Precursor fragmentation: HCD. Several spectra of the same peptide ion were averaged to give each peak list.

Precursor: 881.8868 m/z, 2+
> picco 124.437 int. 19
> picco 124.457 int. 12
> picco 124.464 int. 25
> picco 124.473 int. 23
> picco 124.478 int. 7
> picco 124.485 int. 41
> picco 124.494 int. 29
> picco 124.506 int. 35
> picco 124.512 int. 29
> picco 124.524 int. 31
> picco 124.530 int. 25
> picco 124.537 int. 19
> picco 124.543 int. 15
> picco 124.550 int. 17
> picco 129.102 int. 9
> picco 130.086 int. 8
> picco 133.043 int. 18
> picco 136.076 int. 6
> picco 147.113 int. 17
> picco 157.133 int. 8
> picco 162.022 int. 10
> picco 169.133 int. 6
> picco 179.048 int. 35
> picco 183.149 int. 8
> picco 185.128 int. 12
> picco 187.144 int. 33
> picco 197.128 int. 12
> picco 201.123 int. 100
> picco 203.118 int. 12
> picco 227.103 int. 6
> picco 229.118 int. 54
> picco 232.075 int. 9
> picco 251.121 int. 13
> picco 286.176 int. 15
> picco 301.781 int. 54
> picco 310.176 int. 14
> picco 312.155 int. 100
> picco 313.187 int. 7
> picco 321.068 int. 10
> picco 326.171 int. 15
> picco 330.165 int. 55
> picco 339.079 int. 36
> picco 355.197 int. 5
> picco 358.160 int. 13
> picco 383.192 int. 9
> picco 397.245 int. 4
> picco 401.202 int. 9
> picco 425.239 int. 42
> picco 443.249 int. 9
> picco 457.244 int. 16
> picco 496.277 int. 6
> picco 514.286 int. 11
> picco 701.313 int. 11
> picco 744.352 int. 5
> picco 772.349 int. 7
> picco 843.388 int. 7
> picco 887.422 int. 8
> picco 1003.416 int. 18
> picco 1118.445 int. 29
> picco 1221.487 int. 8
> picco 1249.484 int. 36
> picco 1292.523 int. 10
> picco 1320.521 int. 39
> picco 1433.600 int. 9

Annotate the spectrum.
{"147.113": "y(1) +K", "310.176": "y(2) +Y", "457.244": "y(3) +F", "701.313": "y(5) +S(+27.99)E", "772.349": "y(6) +A", "843.388": "y(7) +A", "1003.416": "y(8) +C(+57.02)", "1118.445": "y(9) +D", "1249.484": "y(10) +M", "1320.521": "y(11) +A", "1433.600": "y(12) +L", "229.118": "b(2) +DI", "330.165": "b(3) +T", "443.249": "b(4) +L", "514.286": "b(5) +A", "129.102": "y(1)-18", "130.086": "y(1)-17", "312.155": "b(3)-18", "425.239": "b(4)-18", "496.277": "b(5)-18", "201.123": "a(2)", "157.133": "internal LA-28", "185.128": "internal LA", "232.075": "internal C(+57.02)A", "286.176": "internal TLA", "133.043": "C(cam) immonium", "136.076": "Y immonium"}

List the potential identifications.
DITLAMDC(+57.02)AAS(+27.99)EFYK [99%]